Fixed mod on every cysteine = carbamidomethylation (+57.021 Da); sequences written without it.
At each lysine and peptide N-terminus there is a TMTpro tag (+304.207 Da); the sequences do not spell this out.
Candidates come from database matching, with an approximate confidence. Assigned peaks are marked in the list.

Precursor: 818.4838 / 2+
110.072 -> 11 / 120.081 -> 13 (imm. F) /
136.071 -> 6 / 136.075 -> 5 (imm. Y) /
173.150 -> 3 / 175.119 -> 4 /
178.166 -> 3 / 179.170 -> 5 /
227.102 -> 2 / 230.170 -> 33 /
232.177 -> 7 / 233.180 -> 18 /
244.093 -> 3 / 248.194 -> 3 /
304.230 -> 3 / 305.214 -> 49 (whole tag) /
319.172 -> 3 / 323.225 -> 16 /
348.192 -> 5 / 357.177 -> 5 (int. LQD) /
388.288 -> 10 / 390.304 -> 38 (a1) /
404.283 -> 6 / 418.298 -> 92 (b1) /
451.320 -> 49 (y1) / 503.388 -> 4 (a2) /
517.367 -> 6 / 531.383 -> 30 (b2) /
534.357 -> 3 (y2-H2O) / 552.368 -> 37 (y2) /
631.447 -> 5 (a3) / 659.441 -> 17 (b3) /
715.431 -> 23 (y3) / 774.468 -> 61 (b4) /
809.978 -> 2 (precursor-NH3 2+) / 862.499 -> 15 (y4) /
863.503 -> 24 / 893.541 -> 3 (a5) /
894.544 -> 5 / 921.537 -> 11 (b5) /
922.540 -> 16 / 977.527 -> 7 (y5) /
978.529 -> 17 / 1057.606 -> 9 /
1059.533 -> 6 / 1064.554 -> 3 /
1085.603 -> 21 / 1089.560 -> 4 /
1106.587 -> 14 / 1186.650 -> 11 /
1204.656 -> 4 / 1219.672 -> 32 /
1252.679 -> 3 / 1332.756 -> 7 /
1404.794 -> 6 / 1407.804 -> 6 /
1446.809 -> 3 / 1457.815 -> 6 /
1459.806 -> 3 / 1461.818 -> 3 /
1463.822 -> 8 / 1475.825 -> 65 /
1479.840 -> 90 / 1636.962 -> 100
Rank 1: ILQDFYTK
Estimated confidence: confident
Could also be: -
Precursor mass error: +0.1 ppm | Bonds covered: 7 of 7 | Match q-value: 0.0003 | Protein match: RNA polymerase II-associated protein 3 (RPAP3, A0A9F2WJL9) | Protein positions: 600-607 | Species: Python bivittatus | Measured neutral mass: 1634.953 Da | Order taken from the database: none

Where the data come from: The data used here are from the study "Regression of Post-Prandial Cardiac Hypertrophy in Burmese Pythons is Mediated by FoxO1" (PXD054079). The sample derives from Python bivittatus. Sample details: material: heart ventricle tissue; mixed: pooled feeding timepoints (TMT multiplex). Digest: trypsin. The instrument was Q Exactive HF-X. Charge deconvolution was applied to those fragments whose charge was readable.